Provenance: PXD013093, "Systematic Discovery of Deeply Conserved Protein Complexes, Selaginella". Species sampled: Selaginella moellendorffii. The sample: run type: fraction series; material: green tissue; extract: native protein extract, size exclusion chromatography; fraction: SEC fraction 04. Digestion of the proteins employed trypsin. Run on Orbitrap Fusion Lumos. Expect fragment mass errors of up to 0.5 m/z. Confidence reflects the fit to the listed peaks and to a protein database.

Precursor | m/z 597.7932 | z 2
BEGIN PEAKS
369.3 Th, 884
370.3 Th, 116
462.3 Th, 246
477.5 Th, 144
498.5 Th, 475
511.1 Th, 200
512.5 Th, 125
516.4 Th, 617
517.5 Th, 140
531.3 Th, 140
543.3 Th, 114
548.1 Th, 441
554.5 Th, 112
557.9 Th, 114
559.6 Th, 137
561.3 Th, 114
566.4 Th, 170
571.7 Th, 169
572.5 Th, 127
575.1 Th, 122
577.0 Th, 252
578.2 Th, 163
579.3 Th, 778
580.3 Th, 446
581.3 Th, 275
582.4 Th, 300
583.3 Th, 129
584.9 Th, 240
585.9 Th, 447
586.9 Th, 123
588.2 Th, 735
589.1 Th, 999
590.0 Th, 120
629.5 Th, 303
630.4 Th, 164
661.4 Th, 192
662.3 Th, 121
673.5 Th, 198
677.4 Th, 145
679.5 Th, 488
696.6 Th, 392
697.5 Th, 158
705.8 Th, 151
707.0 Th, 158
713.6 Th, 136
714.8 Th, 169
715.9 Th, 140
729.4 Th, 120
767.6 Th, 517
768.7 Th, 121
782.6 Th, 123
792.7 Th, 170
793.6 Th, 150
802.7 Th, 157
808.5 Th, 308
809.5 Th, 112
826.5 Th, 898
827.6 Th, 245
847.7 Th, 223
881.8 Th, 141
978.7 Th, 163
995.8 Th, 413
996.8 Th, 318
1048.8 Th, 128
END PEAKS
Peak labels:
- 369.3: y3
- 516.4: y4
- 629.5: y5
- 792.7: y6
- 978.7: y8
- 554.5: y9++
- 566.4: b5
- 679.5: b6
- 826.5: b7
- 661.4: b6-H2O
- 589.1: precursor-H2O++
- 370.3: y3 iso1
- 517.5: y4 iso1
- 630.4: y5 iso1
- 827.6: b7 iso1
Proposed sequence: SEDAYIFPPR (99%)
Modifications: none; Calculated monoisotopic mass: 1193.5717 Da; Mass error: +0.1 ppm; Precursor neutral mass: 1193.572 Da; Residues the ladder does not order: D3-A4, P8-R10